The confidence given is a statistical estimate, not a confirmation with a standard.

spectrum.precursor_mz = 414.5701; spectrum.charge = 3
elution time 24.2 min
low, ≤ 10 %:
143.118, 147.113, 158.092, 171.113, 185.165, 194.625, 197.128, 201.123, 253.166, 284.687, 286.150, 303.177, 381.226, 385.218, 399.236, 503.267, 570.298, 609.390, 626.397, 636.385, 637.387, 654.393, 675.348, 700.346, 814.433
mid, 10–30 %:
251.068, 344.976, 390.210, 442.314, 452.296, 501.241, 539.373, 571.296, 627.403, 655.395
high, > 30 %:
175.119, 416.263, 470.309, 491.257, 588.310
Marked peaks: y(1)-NH3 = 158.092; y(1) = 175.119; LS internal = 201.123; b(2)-NH3 = 253.166; y(2)-NH3 = 286.150; y(2) = 303.177; y(3) = 390.210; a(4) = 442.314; b(4)-H2O = 452.296; b(4) = 470.309; y(4) = 491.257; y(5)-H2O = 570.298; y(5) = 588.310; a(6) = 626.397; b(6)-H2O = 636.385; b(6) = 654.393; y(6) = 675.348
Candidate sequences:
#1 LRLSPSPTSQR (0.99)
Molecular formula: C52H92N18O17
Theoretical neutral mass: 1240.6888 Da
Mass error: -0.3 ppm
Matched intensity: 53%
Backbone bonds with an ion: 7 of 10
Protein: Prelamin-A/C (LMNA, P02545)
Residues: 387-397
Neutral mass: 1240.688 Da

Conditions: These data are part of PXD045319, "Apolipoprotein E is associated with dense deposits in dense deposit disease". This one is from Homo sapiens. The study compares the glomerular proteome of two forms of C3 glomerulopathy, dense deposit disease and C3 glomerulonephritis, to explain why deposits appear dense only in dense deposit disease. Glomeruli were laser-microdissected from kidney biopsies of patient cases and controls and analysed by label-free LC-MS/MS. The sample: material: laser-microdissected glomeruli (FFPE kidney biopsy); clinical group: C3 glomerulonephritis. The enzyme used for digestion was trypsin.